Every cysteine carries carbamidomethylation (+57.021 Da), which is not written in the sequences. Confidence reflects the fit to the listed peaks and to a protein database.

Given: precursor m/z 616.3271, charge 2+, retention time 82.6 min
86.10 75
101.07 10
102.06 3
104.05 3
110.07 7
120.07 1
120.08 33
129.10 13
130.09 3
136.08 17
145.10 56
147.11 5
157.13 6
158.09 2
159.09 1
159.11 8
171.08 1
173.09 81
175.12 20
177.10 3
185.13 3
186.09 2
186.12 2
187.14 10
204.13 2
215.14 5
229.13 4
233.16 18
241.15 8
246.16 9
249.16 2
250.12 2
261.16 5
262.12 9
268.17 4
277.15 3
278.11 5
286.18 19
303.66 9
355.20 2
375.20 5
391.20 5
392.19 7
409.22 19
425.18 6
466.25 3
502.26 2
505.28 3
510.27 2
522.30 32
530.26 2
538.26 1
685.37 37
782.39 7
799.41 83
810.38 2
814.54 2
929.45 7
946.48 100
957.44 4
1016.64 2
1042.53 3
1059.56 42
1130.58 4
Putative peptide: TALFNYLYAR
Conf.: very strong
Competing matches: nothing close
Modifications: none; Chemical formula: C59H86N14O15; Calculated mass: 1230.6397 Da; Precursor mass error: -0.0 ppm; Intensity explained: 86%; Protein: Glutamate--tRNA ligase (gltX, Q8DVX9); Location: 24-33; Protein's organism: Streptococcus mutans
What each peak is: y(1) (175.12), y(2) (246.16), y(3) (409.22), y(4) (522.30), y(5) (685.37), y(6) (799.41), y(7) (946.48), y(8) (1059.56), b(2) (173.09), b(3) (286.18), y(1)-NH3 (158.09), y(2)-NH3 (229.13), y(3)-NH3 (392.19), y(4)-NH3 (505.28), y(6)-NH3 (782.39), y(7)-NH3 (929.45), y(8)-NH3 (1042.53), b(3)-H2O (268.17), b(5)-NH3 (530.26), a(2) (145.10), internal-AL-CO (157.13), internal-AL (185.13), internal-LF-CO (233.16), internal-YL-CO (249.16), internal-NY-CO (250.12), internal-LF (261.16), internal-FN (262.12), internal-YL (277.15), internal-NY (278.11), internal-LFN (375.20), internal-NYL (391.20), internal-FNY (425.18), internal-LFNY (538.26), immonium L/I (86.10), immonium F (120.08), immonium Y (136.08)

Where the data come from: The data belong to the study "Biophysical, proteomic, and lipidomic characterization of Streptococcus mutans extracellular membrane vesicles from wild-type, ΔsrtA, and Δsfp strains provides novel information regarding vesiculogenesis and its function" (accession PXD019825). The sample material stems from Streptococcus mutans serotype C. Recorded for this sample: material: cytoplasmic membrane; medium: Terleckyj defined medium; genotype: wild type. Proteolysis: trypsin. The data come from Q Exactive HF.